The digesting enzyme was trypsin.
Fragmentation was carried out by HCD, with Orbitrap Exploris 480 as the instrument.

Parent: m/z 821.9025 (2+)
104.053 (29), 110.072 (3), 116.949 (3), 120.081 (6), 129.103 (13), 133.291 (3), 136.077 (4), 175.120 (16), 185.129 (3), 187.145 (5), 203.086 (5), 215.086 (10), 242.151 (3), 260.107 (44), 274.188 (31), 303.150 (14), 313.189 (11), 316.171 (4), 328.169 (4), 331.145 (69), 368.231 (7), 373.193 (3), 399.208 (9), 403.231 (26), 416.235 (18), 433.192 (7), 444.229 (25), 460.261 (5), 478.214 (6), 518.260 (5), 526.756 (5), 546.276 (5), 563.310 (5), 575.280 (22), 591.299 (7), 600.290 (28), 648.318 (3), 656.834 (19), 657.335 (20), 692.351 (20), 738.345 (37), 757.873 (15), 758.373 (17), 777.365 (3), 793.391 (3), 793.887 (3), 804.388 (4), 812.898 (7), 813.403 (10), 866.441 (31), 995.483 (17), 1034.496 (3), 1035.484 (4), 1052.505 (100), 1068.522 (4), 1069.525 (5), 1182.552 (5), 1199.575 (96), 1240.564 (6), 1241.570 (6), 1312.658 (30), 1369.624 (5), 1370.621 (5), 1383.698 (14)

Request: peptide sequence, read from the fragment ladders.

The 2+ precursor ion, m/z 821.9025, has neutral mass 1641.790 Da.

In the y series, reading runs from the C-terminus and begins at water plus a proton (19.018):
y1 175.120: +156.102 = R
y2 274.188: +99.068 = V
y3 403.231: +129.043 = E
y4 518.260: +115.029 = D
y5 575.280: +57.020 = G
y6 738.345: +163.065 = Y
y7 866.441: +128.096 = K
y8 995.483: +129.042 = E
y9 1052.505: +57.022 = G
y10 1199.575: +147.070 = F
y11 1312.658: +113.083 = L/I
y12 1383.698: +71.040 = A
Difference between MH+ and the last y ion: 259.10 = a gap (could be C + R, or M + Q, in either order)

Beginning at a proton (1.007), read the b ions from the N-terminus:
b(n) 260.107: +259.100 = a gap (could be C + R, or M + Q, in either order)
b(n) 331.145: +71.038 = A
b(n) 444.229: +113.084 = L/I
b(n) 591.299: +147.070 = F
b(n) 648.318: +57.019 = G
b(n) 777.365: +129.047 = E
b(n) 1068.522: +291.157 = a gap (could be K + Y, in either order)
b(n) 1240.564: +172.042 = a gap (could be D + G, in either order)
b(n) 1369.624: +129.060 = E
Subtract the last b ion from the whole peptide (MH+, less water): 255.16 = a gap (could be R + V, in either order)

These singly charged ions give only part of the sequence: (259.100 Da)ALFGEKYGDEVR. Leu and Ile weigh the same, so both are written L.

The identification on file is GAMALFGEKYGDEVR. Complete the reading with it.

Gap 259.100 -> GAM (259.099)
Calculated mass 1641.782 Da; observed 1641.790 Da.

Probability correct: 0.99
Fragment ions:
104.053 → imm M
120.081 → imm F
136.077 → imm Y
175.120 → y1
185.129 → int AL
203.086 → int AM
260.107 → b3
274.188 → y2
303.150 → a4
316.171 → int MAL
331.145 → b4
403.231 → y3
416.235 → a5
444.229 → b5
518.260 → y4
526.756 → y9 2+
575.280 → y5
591.299 → b6
600.290 → y10 2+
648.318 → b7
656.834 → y11 2+
657.335 → y11 2+ isotope
692.351 → y12 2+
738.345 → y6
757.873 → y13 2+
758.373 → y13 2+ isotope
777.365 → b8
793.391 → y14 2+
793.887 → y14 2+ isotope
812.898 → precursor-H2O 2+
813.403 → precursor-H2O 2+ isotope
866.441 → y7
995.483 → y8
1034.496 → y9-H2O
1035.484 → y9-NH3
1052.505 → y9
1068.522 → b10
1069.525 → b10 isotope
1182.552 → y10-NH3
1199.575 → y10
1240.564 → b12
1241.570 → b12 isotope
1312.658 → y11
1369.624 → b13
1370.621 → b13 isotope
1383.698 → y12